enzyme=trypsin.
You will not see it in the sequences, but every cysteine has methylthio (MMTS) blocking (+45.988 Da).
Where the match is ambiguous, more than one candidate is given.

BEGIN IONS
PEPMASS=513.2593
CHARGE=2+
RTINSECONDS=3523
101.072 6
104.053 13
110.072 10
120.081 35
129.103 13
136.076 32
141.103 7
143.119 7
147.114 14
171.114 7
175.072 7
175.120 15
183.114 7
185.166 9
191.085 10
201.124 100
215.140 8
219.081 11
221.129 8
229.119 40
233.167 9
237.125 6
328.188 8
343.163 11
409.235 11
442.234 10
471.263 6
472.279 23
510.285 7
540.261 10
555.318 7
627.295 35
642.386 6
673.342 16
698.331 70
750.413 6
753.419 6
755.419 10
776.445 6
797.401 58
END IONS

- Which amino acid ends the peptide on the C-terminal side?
  Arginine (R)

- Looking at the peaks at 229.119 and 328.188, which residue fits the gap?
  Delta = 99.069; match: valine (V) (residue mass 99.068).

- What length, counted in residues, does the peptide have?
  The peptide is 9 residues long.

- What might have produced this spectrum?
  DIVASFMSR (0.99)

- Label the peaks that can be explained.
  y1+ = 175.120 | y4+ = 540.261 | y5+ = 627.295 | y6+ = 698.331 | y7+ = 797.401 | b2+ = 229.119 | b3+ = 328.188 | a2+ = 201.124 | int(VA-CO) = 143.119 | int(VA) = 171.114 | int(MS-CO) = 191.085 | int(MS) = 219.081 | imm M = 104.053 | imm F = 120.081

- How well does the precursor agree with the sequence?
  The computed m/z is 513.2579; the error is therefore +2.8 ppm.

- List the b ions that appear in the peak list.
  b2 and b3.

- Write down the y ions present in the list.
  y1, y4, y5, y6 and y7.